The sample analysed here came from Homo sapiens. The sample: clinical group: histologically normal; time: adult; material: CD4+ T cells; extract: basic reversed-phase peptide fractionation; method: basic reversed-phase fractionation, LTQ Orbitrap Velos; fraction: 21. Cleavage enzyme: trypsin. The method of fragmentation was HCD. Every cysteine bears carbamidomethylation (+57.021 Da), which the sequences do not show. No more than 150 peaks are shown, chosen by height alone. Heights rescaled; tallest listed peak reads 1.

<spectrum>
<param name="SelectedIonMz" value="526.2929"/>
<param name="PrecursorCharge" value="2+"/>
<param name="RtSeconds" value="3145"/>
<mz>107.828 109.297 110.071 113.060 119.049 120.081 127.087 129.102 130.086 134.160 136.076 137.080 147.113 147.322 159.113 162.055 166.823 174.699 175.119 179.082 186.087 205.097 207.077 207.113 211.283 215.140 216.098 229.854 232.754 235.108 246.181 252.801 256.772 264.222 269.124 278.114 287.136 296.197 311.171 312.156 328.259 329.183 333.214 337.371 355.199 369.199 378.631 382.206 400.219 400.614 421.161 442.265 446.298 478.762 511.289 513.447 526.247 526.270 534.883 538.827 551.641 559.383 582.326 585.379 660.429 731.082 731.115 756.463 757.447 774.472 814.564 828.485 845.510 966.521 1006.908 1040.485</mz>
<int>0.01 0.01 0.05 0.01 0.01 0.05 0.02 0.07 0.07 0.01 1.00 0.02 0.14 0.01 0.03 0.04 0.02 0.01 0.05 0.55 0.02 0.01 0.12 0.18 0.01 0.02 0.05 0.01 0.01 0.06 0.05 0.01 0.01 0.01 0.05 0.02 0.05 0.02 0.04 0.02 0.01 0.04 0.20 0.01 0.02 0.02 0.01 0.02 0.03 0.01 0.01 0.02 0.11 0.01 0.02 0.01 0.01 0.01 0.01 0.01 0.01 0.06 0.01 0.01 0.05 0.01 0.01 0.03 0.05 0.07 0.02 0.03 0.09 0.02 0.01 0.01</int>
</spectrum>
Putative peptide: (carb)-YANTLLSVK, 99%
Modified residues: carbamylation on the N-terminus
Monoisotopic mass: 1050.5710 Da
Precursor error: +0.3 ppm
Explained intensity: 74%
Taxon: Homo sapiens
Residues the ladder does not order: none
Ion assignments: y1 at 147.113; y2 at 246.181; y3 at 333.214; y4 at 446.298; y5 at 559.383; y6 at 660.429; y7 at 774.472; y8 at 845.510; b1 at 207.077; b2 at 278.114; y1-H2O at 129.102; y1-NH3 at 130.086; y4-NH3++ at 215.140; y7-H2O at 756.463; y7-NH3 at 757.447; y8-NH3 at 828.485; a1 at 179.082; int(AN) at 186.087; int(NT) at 216.098; int(ANT-H2O) at 269.124; int(ANT) at 287.136; int(NTL-H2O) at 311.171; int(NTL) at 329.183; int(ANTL) at 400.219; int(NTLL) at 442.265; immonium Y at 136.076; immonium Y 13C at 137.080